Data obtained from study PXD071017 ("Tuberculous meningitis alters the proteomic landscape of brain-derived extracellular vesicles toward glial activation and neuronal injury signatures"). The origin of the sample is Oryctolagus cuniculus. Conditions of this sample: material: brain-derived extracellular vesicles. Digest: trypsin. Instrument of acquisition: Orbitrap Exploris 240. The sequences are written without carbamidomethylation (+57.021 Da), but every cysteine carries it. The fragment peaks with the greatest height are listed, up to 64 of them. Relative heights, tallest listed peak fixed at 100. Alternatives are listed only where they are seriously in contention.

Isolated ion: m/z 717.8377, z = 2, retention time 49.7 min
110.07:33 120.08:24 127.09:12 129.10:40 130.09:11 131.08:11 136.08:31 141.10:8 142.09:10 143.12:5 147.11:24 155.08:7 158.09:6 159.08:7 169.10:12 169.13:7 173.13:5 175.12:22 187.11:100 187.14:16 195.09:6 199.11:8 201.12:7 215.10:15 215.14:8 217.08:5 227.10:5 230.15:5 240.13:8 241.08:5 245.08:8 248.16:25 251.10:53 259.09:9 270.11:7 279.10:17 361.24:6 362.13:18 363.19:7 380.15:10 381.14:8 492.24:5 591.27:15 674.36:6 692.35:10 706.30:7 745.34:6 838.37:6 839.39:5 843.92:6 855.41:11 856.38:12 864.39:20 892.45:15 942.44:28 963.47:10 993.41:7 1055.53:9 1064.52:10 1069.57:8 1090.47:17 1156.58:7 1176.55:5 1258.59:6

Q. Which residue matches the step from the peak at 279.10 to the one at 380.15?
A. They sit 101.05 apart, and that matches threonine (T) (residue mass 101.05).

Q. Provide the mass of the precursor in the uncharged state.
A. 1433.661 Da = 2 × (m/z − 1.00728).

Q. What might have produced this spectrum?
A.
- DYTLSSEDYTLK 0.95

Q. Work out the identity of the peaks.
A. 129.10 -> y1-H2O, 130.09 -> y1-NH3, 136.08 -> Imm-Y, 147.11 -> y1, 251.10 -> a2, 279.10 -> b2, 361.24 -> y3, 362.13 -> b3-H2O, 380.15 -> b3, 855.41 -> y7, 942.44 -> y8, 1055.53 -> y9, 1156.58 -> y10
Another precursor seems to contribute: DVQGTEEEKAPPALFGHTVGDSLEDTK (4+), giving 215.10 -> b2, 248.16 -> y2, 363.19 -> y3, 692.35 -> y6, 963.47 -> y9, 1064.52 -> y10, 1258.59 -> y12